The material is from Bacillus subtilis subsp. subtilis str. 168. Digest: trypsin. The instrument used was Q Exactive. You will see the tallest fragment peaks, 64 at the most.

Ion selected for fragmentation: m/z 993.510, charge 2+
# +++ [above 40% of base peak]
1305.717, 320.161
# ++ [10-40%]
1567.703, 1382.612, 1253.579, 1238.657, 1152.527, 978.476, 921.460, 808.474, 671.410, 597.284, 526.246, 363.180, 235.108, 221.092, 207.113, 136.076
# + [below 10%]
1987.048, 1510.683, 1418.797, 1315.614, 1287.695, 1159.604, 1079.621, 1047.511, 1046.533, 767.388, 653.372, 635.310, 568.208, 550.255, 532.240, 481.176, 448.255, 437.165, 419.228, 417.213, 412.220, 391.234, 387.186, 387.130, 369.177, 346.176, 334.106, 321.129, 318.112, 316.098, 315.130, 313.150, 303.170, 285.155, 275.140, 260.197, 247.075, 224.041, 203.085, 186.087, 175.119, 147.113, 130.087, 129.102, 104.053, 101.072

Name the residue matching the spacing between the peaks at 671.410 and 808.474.
The observed gap, 137.064, agrees with the residue mass of histidine (H), 137.059.

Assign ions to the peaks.
101.07 Q immonium; 104.05 M immonium; 129.10 y1-H2O; 130.09 y1-NH3; 136.08 Y immonium; 147.11 y1; 207.11 a2; 235.11 b2; 260.20 y2; 313.15 PSQ internal; 316.10 MDS-H2O internal; 318.11 AMD internal; 334.11 MDS internal; 412.22 PSQV internal; 481.18 b4; 568.21 b5; 671.41 y6; 808.47 y7; 1079.62 y10; 1305.72 y12; 1418.80 y13

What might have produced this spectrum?
YAMDSLPETGIHPSQVLK, probability 0.90

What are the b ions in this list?
b2, b4 and b5.

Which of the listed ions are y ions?
y1, y2, y6, y7, y10, y12 and y13.